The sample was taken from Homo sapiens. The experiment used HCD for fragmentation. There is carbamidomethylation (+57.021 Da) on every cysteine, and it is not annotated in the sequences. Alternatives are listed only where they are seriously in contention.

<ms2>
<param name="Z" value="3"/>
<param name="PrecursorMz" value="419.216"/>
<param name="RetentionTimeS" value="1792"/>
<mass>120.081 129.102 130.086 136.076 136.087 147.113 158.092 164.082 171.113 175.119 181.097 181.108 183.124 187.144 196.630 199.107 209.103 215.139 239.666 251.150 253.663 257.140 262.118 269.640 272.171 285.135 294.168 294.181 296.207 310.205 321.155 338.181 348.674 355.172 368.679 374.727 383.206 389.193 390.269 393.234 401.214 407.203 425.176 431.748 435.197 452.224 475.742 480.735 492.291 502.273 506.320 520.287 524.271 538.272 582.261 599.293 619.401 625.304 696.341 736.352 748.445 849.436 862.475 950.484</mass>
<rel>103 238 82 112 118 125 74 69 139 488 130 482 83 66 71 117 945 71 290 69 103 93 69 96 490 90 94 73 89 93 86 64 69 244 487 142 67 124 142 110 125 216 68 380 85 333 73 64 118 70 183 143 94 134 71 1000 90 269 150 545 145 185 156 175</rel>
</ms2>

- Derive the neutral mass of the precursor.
  The neutral mass is 1254.626 Da, from (m/z − 1.00728) × 3.

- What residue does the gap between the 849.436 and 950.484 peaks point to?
  The step is 101.048; threonine (T) has residue mass 101.048 and matches it.

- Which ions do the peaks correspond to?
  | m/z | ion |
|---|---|
| 175.12 | y(1) +R |
| 338.18 | y(2) +Y |
| 452.22 | y(3) +N |
| 599.29 | y(4) +F |
| 736.35 | y(5) +H |
| 368.68 | y(5) 2+ |
| 849.44 | y(6) +I |
| 950.48 | y(7) +T |
| 475.74 | y(7) 2+ |
| 524.27 | y(8) 2+ +P |
| 209.10 | b(2) +HA |
| 407.20 | b(4) +PT |
| 520.29 | b(5) +I |
| 158.09 | y(1)-NH3 |
| 321.16 | y(2)-NH3 |
| 435.20 | y(3)-NH3 |
| 582.26 | y(4)-NH3 |
| 389.19 | b(4)-H2O |
| 502.27 | b(5)-H2O |
| 181.11 | a(2) |
| 492.29 | a(5) |
| 171.11 | PT-CO internal |
| 181.10 | PT-H2O internal |
| 187.14 | TI-CO internal |
| 199.11 | PT internal |
| 215.14 | TI internal |
| 251.15 | IH internal |
| 257.14 | HF-CO internal |
| 262.12 | FN internal |
| 285.14 | HF internal |
| 120.08 | imm. F |
| 136.08 | imm. Y |

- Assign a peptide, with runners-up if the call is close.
  HAPTIHFNYR (high, 99%)
Probable co-eluting peptide: HRVILENIASHEPR (4+, m/z 418.48): y(2) 272.17, b(2) 294.17, b(3) 393.23, y(3) 401.21, b(4) 506.32, y(4) 538.27, b(5) 619.40, y(5) 625.30, y(6) 696.34, b(6) 748.45